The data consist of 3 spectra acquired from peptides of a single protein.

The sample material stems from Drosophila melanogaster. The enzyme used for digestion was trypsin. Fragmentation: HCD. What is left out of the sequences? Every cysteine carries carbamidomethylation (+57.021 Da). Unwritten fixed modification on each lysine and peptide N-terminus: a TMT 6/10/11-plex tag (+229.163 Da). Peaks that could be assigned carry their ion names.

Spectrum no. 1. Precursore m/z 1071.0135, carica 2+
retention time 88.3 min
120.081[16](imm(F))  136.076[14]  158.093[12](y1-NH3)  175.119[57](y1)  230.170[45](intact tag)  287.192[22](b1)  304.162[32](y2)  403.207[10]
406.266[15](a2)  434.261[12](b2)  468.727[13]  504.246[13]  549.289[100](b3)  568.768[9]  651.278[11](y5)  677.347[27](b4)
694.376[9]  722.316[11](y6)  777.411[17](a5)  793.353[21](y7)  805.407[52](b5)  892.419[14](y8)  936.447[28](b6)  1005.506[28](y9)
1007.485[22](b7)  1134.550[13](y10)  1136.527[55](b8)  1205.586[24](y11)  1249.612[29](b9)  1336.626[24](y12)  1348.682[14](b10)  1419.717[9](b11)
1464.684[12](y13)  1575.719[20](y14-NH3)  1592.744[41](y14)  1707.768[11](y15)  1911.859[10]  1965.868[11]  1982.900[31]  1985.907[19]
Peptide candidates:
1. GFDQQMAELVAASMEER	99%

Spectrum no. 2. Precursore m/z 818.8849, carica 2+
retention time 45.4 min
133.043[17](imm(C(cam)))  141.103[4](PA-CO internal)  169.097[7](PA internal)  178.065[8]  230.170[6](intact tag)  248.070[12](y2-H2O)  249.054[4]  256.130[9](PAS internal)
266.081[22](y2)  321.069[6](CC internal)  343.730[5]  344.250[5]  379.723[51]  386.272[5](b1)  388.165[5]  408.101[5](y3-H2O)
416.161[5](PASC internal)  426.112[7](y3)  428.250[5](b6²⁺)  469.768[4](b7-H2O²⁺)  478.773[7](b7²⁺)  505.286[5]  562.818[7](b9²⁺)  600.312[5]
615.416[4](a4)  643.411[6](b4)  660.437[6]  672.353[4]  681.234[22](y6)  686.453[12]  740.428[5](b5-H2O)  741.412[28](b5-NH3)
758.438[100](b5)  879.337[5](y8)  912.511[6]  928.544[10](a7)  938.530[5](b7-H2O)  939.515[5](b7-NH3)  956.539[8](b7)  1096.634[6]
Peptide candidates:
1. RSGLDPTPASCCS	99%

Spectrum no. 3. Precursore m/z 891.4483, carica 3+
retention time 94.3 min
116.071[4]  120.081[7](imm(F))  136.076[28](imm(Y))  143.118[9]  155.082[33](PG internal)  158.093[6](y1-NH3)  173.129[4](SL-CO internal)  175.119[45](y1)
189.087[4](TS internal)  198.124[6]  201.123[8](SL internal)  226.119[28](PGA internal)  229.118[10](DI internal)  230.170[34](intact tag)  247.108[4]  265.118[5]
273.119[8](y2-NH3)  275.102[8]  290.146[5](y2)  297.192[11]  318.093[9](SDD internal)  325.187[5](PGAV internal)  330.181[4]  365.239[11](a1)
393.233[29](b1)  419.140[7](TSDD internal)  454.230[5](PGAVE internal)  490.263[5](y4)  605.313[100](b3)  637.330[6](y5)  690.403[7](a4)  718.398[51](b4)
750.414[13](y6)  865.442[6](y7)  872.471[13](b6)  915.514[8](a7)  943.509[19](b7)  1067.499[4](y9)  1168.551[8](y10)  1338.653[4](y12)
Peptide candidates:
1. YPDIPGAVEYGITSDDLFSLDR	99%

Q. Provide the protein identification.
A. Thioredoxin reductase 1, mitochondrial (Trxr1, P91938).

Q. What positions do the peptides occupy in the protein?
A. YPDIPGAVEYGITSDDLFSLDR (269-290), GFDQQMAELVAASMEER (329-345), RSGLDPTPASCCS (584-596).

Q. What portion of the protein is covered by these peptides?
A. In residues: 52 of 596, or 9%.